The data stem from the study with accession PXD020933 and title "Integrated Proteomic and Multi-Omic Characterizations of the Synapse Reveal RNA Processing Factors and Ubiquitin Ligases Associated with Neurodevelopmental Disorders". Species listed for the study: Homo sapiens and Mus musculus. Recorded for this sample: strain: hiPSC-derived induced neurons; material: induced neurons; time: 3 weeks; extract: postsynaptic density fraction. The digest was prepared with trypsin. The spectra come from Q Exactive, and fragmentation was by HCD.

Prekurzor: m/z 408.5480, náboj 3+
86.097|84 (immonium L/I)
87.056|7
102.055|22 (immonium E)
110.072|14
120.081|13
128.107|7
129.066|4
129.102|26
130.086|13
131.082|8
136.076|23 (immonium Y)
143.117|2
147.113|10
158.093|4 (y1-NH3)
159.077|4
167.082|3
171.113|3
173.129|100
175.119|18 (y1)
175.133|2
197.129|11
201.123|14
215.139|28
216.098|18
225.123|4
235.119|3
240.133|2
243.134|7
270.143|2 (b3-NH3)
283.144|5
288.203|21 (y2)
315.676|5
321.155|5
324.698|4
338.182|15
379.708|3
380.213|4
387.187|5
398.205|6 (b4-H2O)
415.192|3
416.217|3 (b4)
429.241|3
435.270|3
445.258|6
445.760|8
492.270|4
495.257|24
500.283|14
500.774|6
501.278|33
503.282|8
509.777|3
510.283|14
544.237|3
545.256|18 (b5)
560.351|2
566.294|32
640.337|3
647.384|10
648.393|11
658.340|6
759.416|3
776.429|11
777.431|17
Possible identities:
  KASEEEYVIR, good
Modified residues: none; Chemical formula: C53H86N14O19; Precursor error: +2.3 ppm; Intensity explained: 26%; Source protein: Rho guanine nucleotide exchange factor 6 (Arhgef6, Q8K4I3); Location: 637-646; Neutral mass: 1222.622 Da; Residues whose order the peaks leave open: K1-E4, E6-V8